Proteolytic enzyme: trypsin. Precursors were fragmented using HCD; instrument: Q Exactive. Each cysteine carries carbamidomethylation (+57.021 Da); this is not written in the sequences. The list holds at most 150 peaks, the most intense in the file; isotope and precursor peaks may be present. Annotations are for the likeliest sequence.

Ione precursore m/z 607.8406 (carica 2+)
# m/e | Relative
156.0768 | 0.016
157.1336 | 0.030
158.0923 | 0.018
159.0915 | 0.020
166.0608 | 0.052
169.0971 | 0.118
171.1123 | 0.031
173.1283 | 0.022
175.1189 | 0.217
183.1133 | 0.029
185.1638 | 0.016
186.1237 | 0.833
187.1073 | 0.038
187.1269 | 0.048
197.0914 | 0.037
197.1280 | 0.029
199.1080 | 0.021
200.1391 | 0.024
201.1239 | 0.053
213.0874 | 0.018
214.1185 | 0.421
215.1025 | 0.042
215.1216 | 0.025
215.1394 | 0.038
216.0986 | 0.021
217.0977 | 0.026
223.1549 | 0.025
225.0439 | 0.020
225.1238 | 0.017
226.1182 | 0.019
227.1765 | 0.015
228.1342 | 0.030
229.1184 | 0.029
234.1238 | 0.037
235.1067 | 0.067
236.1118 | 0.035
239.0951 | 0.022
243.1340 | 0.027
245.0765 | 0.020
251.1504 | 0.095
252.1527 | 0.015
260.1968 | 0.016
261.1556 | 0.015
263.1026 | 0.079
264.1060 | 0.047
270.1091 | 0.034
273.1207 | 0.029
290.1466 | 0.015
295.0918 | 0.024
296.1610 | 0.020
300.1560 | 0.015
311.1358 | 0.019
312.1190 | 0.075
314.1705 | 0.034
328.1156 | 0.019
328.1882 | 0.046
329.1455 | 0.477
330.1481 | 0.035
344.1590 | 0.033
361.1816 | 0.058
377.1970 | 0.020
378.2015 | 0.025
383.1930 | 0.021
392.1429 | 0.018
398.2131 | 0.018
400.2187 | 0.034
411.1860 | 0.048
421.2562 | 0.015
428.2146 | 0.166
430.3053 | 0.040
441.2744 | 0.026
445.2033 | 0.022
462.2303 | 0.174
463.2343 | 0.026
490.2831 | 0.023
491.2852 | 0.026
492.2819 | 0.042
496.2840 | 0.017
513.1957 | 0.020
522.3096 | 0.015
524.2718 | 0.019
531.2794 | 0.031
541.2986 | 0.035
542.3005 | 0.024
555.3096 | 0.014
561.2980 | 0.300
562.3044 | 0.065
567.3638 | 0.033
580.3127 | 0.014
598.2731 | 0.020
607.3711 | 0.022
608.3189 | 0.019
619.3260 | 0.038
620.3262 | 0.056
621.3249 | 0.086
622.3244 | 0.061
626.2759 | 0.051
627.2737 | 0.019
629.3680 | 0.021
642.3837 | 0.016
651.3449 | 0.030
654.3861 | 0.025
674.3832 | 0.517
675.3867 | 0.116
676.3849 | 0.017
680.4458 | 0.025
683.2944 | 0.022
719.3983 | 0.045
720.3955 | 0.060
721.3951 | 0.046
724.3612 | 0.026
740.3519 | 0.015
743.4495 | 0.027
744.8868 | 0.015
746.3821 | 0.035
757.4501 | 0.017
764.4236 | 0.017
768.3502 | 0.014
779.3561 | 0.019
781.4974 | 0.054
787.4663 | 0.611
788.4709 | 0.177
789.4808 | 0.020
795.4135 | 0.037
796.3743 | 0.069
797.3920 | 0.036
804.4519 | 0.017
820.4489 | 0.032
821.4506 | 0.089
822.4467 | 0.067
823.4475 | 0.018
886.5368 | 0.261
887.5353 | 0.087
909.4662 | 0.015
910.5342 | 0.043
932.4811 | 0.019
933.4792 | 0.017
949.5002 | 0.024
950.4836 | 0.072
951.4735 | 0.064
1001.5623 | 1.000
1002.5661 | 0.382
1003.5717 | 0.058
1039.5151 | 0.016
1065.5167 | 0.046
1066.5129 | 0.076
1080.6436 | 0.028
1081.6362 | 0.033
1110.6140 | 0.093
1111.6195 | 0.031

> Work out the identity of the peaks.
175.1189	y1 +R
290.1466	y2 +D
361.1816	y3 +A
462.2303	y4 +T
561.2980	y5 +V
674.3832	y6 +L
787.4663	y7 +I
886.5368	y8 +V
1001.5623	y9 +D
214.1185	b2 +NV
329.1455	b3 +D
428.2146	b4 +V
541.2986	b5 +I
654.3861	b6 +L
158.0923	y1-NH3
273.1207	y2-NH3
344.1590	y3-NH3
445.2033	y4-NH3
492.2819	y9-H2O++
197.0914	b2-NH3
311.1358	b3-H2O
312.1190	b3-NH3
411.1860	b4-NH3
524.2718	b5-NH3
186.1237	a2
400.2187	a4
173.1283	int(VT-CO)
183.1133	int(VT-H2O)
187.1073	int(VD-CO)
201.1239	int(VT)
215.1025	int(VD)
227.1765	int(IL)
314.1705	int(VDV)
328.1882	int(DVI)
187.1269	a2 isotope
215.1216	b2 isotope
330.1481	b3 isotope
463.2343	y4 isotope
542.3005	b5 isotope
562.3044	y5 isotope
675.3867	y6 isotope
676.3849	y6 2nd isotope
788.4709	y7 isotope
789.4808	y7 2nd isotope
887.5353	y8 isotope
1002.5661	y9 isotope
1003.5717	y9 2nd isotope

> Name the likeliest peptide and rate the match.
1. NVDVILVTADR (confidence 0.99)